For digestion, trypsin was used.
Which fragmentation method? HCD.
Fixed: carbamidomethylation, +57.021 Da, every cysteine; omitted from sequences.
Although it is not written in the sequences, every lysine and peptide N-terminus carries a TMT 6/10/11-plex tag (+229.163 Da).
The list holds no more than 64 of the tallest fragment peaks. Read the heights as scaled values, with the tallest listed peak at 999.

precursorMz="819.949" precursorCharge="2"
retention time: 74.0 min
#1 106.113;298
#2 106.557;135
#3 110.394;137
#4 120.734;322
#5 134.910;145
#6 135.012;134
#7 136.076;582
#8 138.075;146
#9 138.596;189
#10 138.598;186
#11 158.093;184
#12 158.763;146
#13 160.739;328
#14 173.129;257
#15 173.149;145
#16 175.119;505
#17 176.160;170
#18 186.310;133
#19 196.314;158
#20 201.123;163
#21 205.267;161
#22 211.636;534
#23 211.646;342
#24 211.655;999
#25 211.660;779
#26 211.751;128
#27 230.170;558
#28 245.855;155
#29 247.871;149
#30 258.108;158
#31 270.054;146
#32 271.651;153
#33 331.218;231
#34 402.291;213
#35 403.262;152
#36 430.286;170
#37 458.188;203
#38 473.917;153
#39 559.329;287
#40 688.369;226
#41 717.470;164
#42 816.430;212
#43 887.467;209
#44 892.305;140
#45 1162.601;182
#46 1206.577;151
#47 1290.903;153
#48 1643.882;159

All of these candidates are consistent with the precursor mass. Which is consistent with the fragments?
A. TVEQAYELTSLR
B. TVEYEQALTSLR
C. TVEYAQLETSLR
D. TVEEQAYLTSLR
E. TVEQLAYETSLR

D, that is, TVEEQAYLTSLR. Per candidate, the matched b and y ions number 4 for A, 4 for B, 4 for C, 7 for D and 4 for E.

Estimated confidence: 0.99
Fragment matches: immonium Y = 136.076, y1-NH3 = 158.093, y1 = 175.119, whole tag = 230.170, b1 = 331.218, a2 = 402.291, b2 = 430.286, internal-EEQA = 458.188, b3 = 559.329, b4 = 688.369, b5 = 816.430, b6 = 887.467